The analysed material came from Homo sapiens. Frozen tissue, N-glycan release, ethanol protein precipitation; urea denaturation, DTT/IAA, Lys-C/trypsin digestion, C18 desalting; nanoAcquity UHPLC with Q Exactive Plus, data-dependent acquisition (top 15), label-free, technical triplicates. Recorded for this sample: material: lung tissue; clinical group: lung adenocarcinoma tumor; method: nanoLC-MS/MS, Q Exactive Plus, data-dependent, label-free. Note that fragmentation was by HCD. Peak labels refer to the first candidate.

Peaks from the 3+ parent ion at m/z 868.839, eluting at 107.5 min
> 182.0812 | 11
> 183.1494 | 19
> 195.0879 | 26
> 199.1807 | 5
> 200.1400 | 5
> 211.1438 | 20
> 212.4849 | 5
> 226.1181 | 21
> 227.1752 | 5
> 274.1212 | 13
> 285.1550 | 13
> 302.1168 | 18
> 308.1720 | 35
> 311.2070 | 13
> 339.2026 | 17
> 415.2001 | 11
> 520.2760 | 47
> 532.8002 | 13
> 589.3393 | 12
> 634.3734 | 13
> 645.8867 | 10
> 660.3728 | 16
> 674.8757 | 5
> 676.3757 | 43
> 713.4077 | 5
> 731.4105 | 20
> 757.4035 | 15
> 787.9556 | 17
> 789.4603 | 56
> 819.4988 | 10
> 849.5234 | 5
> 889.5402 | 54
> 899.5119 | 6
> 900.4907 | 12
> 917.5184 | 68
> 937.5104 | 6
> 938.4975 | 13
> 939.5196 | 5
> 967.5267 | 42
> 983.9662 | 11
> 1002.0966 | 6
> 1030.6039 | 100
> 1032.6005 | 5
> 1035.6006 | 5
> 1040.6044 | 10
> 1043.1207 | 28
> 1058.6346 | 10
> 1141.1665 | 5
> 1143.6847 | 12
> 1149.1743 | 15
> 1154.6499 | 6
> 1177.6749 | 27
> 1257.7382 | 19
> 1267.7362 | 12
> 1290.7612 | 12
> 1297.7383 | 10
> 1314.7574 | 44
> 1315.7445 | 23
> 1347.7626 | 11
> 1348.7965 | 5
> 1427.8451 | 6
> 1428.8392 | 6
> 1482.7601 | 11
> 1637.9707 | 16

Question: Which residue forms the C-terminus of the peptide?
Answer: Residue: tyrosine (Y).

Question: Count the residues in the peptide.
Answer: It contains 25 residues.

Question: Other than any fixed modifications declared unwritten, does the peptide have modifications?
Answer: None to report.

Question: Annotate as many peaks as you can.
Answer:
  182.0812 y1
  520.2760 y5
  676.3757 y6
  789.4603 y7
  917.5184 y8
  1030.6039 y9
  1143.6847 y10
  1257.7382 y11
  1314.7574 y12
  1427.8451 y13
  1637.9707 y15
  819.4988 y15 2+
  1149.1743 y22 2+
  195.0879 b2
  308.1720 b3
  757.4035 b8
  967.5267 b10
  532.8002 b11 2+
  1177.6749 b12
  589.3393 b12 2+
  1290.7612 b13
  645.8867 b13 2+
  1347.7626 b14
  731.4105 b15 2+
  787.9556 b16 2+
  1043.1207 b20 2+
  900.4907 y8-NH3
  1297.7383 y12-NH3
  899.5119 b18-H2O 2+
  183.1494 LP-CO internal
  199.1807 LL-CO internal
  211.1438 LP internal
  226.1181 PGA internal
  227.1752 LL internal
  285.1550 LGN internal
  339.2026 PGAL internal
  1428.8392 y13 iso1

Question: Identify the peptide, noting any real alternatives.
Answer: GHLPPGPTPLPLLGNLLQLRPGALY (confidence 0.99)

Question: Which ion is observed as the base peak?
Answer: m/z 1030.6039 = y9; the last 9 residues (LQLRPGALY), charge 1+.

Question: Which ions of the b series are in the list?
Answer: b2, b3, b8, b10, b11, b12, b13, b14, b15, b16 and b20.